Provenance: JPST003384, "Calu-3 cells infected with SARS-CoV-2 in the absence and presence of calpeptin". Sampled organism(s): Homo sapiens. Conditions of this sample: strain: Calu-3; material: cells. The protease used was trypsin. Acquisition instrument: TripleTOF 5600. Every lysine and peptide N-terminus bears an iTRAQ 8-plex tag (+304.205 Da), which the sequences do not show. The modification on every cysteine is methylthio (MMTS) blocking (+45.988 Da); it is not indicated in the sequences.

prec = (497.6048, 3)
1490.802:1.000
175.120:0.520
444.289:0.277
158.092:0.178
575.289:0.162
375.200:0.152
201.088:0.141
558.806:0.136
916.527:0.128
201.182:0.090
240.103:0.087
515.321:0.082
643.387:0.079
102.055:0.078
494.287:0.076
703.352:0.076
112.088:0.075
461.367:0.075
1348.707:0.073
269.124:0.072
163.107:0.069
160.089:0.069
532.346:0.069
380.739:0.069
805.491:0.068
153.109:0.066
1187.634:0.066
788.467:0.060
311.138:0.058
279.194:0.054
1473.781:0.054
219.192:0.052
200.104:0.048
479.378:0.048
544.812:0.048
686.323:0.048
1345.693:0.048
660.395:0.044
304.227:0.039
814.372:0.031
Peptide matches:
1. RAQQQAEAER (confident)
Elemental formula: C53[13C]7H103N22[15N]O21; Species: Homo sapiens; Order not fixed by the main ion series: R1-A2
Peak labels:
1490.802: prec
175.120: y1
158.092: y1-17
575.289: y5
375.200: y3
558.806: b7(2+)
916.527: b5
515.321: b2-17
643.387: b3-17
102.055: imm E
494.287: b6(2+)
112.088: imm R-17
532.346: b2
1187.634: b8
788.467: b4
686.323: y6-17
814.372: y7-17